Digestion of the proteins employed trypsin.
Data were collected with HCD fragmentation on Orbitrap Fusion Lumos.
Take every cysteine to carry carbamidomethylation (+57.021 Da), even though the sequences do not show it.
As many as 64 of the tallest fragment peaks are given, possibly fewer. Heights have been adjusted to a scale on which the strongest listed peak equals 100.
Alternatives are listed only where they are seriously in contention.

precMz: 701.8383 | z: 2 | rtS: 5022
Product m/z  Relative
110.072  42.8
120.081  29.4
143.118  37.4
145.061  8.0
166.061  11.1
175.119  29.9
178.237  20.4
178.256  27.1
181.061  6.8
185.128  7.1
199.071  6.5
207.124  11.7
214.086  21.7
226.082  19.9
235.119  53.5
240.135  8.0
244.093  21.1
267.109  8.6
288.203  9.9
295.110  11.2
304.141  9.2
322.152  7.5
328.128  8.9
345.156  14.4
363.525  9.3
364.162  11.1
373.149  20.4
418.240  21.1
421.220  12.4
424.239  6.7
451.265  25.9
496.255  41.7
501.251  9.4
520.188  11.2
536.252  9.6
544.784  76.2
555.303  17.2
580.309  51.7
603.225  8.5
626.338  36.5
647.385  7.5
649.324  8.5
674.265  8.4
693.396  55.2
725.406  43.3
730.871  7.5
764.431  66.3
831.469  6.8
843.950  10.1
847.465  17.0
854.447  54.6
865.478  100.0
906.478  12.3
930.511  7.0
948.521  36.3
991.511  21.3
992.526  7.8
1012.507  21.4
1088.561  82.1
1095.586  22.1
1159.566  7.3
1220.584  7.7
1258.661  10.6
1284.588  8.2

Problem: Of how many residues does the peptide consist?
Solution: It has 11 residues.

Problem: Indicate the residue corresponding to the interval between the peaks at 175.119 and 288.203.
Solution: Gap 113.084: leucine or isoleucine (L/I), residue mass 113.084.

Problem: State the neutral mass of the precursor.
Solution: 1401.662 Da; that is (m/z − 1.00728) times 2.

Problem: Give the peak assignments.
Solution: y1+ +R 175.12, y2+ +L 288.20, y3+ +Y 451.27, y4+ +E 580.31, y5+ +I 693.40, y6+ +A 764.43, y7+ +T 865.48, y8+ +M[Oxidation] 1012.51, b2+ +EN 244.09, y7-H2O+ 847.47, y7-H2O++ 424.24, y8-CH4SO+ 948.52, y9-CH4SO+ 1095.59, b2-H2O+ 226.08, b3-H2O+ 373.15, b4-H2O+ 520.19, imm. F 120.08

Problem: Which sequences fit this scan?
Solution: ENFM[Oxidation]TAIEYLR - 0.99

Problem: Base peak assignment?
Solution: You are looking at y7+ at m/z 865.478, which corresponds to the last 7 residues (TAIEYLR), charge 1+.

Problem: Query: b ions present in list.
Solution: b2.

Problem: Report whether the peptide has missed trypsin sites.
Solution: Missed cleavages: none.